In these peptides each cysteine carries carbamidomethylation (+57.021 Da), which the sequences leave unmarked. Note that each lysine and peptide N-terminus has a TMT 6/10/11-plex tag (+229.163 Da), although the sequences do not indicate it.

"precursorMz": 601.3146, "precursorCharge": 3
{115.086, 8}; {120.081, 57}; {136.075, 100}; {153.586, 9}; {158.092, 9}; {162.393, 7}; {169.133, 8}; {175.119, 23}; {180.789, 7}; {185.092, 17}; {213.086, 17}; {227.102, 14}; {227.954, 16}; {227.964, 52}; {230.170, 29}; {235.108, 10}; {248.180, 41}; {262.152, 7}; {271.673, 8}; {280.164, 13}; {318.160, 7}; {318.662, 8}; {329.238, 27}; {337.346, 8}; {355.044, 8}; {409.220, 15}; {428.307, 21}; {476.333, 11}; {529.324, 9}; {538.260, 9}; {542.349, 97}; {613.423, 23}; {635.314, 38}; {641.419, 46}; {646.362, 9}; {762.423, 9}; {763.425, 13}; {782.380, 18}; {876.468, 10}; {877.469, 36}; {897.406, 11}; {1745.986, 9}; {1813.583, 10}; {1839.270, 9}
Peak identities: 120.081 immonium F, 136.075 immonium Y, 158.092 y1-NH3+, 175.119 y1+, 227.102 int. PE, 230.170 intact tag, 235.108 int. FS, 262.152 y2+, 318.160 y5++, 329.238 b1+, 409.220 y3+, 428.307 b2+, 538.260 y4+, 542.349 b3+, 613.423 a4+, 635.314 y5+, 641.419 b4+, 782.380 y6+, 897.406 y7+
Assignment: VVNVYTDFPEFSR - very strong
Theoretical neutral mass: 1800.9249 Da
Precursor mass error: -1.6 ppm
Share of listed intensity explained: 61%
Bond coverage: 11 of 12

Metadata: The analysed material came from Drosophila melanogaster. Experimental condition: material: embryos; time: 18-24 h after egg laying; extract: anti-HA immunoprecipitation; mixed conditions: BRWD3-HA IP and Oregon-R control IP, 3 replicates each. Protease used: trypsin. Fragmentation was carried out by HCD, with Orbitrap Fusion as the instrument.